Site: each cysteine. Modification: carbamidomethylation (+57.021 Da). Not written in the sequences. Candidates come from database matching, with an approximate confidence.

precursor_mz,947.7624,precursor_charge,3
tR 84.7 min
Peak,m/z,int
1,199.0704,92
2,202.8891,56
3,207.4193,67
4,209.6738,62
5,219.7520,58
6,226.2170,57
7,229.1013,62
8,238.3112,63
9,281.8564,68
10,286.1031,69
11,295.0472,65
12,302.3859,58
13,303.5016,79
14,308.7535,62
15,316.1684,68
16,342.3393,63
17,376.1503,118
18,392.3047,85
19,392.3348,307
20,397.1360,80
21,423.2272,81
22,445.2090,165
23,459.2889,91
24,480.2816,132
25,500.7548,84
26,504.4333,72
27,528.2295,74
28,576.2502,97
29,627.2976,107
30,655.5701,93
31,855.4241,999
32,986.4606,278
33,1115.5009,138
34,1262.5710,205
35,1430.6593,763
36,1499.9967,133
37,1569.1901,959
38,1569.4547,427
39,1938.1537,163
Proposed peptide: ESESIVYSWAMGAPAFEMPYDVSFK
P(correct): 0.90
Chemical formula: C131H185N27O40S2 | Bonds covered: 6 of 24 | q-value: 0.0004 | Neutral mass: 2840.265 Da
Fragment assignments: 855.4241 is y7; 1430.6593 is y12; 986.4606 is y8; 1262.5710 is y10; 445.2090 is internal PAFE; 1115.5009 is y9; 480.2816 is y4; 376.1503 is internal PYD; 627.2976 is b6-H2O; 576.2502 is internal PAFEM; 199.0704 is b2-H2O; 528.2295 is b5-H2O; 229.1013 is internal MP

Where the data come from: The sample comes from Schistosoma mansoni. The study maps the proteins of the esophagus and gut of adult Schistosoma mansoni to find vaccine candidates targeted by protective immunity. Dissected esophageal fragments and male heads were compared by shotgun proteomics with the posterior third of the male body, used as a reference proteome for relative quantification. Recorded for this sample: material: esophageal fragment; time: adult, 45 days after mouse infection. Protease for the digest: trypsin.